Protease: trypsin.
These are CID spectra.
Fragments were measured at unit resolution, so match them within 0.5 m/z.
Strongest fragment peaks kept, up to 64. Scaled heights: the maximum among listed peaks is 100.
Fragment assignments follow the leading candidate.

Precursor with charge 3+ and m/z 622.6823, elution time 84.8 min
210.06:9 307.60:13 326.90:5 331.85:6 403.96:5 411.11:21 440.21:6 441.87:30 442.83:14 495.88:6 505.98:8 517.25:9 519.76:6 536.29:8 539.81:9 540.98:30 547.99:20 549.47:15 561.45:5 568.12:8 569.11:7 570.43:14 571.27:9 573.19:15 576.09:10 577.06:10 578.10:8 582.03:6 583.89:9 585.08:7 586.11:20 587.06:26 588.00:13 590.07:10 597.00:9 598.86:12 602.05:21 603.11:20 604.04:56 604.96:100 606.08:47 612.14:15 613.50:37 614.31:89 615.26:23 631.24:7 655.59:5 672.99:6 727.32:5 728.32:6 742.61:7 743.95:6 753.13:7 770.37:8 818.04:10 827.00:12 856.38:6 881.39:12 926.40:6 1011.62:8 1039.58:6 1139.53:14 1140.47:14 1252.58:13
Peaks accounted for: y6^2 307.60; b4 440.21; b9^2 505.98; y5 517.25; b10-18^2 561.45; b5 568.12; b10^2 570.43; y6 614.31; y6 iso1 615.26; y7 727.32; y14^2 770.37; y15-18^2 818.04; y15^2 827.00; y8 856.38; b8 881.39; b10 1139.53; b11 1252.58
Leading candidate: NVLLQALEEELPAGTIR - high
Molecular formula: C82H140N22O27; Theoretical neutral mass: 1865.0258 Da; Matched intensity: 26%; Bond coverage: 9 of 16; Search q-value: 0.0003; Observed mass: 1865.025 Da